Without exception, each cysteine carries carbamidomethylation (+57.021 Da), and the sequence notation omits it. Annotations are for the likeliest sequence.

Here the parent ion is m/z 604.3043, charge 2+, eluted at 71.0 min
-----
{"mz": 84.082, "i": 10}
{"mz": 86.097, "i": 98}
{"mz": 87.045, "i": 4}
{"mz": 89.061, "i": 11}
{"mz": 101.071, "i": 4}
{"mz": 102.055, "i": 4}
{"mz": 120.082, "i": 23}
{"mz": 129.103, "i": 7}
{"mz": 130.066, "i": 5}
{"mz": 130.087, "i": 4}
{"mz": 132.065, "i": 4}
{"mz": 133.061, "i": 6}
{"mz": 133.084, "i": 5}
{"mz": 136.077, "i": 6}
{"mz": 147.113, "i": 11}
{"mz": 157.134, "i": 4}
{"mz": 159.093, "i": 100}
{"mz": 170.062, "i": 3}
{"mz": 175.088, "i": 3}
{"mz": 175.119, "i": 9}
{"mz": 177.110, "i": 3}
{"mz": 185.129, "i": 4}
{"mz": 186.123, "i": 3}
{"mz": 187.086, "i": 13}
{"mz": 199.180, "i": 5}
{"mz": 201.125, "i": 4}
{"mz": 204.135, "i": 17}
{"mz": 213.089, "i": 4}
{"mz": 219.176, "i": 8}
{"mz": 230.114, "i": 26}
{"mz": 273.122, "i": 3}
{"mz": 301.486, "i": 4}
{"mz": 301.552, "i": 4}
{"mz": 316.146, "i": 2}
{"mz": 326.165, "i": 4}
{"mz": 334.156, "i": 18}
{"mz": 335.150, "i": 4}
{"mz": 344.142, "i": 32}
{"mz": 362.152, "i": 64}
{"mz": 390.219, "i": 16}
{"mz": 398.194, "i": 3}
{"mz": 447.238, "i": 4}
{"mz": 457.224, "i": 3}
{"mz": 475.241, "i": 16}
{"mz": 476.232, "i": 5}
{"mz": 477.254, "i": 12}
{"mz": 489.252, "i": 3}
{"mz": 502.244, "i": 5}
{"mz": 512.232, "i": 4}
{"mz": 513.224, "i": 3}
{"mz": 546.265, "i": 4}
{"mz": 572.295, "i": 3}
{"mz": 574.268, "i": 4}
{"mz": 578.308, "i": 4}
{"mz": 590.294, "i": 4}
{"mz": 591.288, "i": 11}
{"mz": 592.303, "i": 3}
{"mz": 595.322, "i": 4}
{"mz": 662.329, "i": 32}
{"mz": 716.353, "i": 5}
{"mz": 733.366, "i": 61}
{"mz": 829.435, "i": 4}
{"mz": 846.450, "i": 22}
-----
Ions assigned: 84.082 is K-NH3 immonium; 86.097 is L/I immonium; 120.082 is F immonium; 129.103 is y1-H2O+; 130.087 is y1-NH3+; 147.113 is y1+; 157.134 is IA-CO internal; 159.093 is W immonium; 185.129 is IA internal; 186.123 is y2-H2O+; 204.135 is y2+; 273.122 is ANS internal; 334.156 is a2+; 344.142 is b2-H2O+; 362.152 is b2+; 390.219 is y3+; 447.238 is a3+; 457.224 is b3-H2O+; 475.241 is b3+; 477.254 is y4+; 546.265 is b4+; 574.268 is y5-NH3+; 591.288 is y5+; 662.329 is y6+; 733.366 is y7+; 829.435 is y8-NH3+; 846.450 is y8+
Candidates:
1. (+27.99)-FWIAANSWGK: 85%
Modifications: formylation on the N-terminus | Chemical formula: C59H78N14O14 | Precursor error: +9.8 ppm | Intensity explained: 75% | Backbone bonds with an ion: 8 of 9 | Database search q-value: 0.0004 | Protein match: Tubulointerstitial nephritis antigen (TINAG, Q9UJW2) | Measured neutral mass: 1206.594 Da | Order not shown by the fragments: F1-W2

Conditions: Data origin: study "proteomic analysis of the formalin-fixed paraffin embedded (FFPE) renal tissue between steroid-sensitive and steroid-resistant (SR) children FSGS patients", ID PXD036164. Biological source: Homo sapiens. Experimental condition: material: kidney biopsy, formalin-fixed paraffin-embedded; clinical group: focal segmental glomerulosclerosis (children). The proteins underwent trypsin digestion. These are HCD spectra acquired on Q Exactive HF.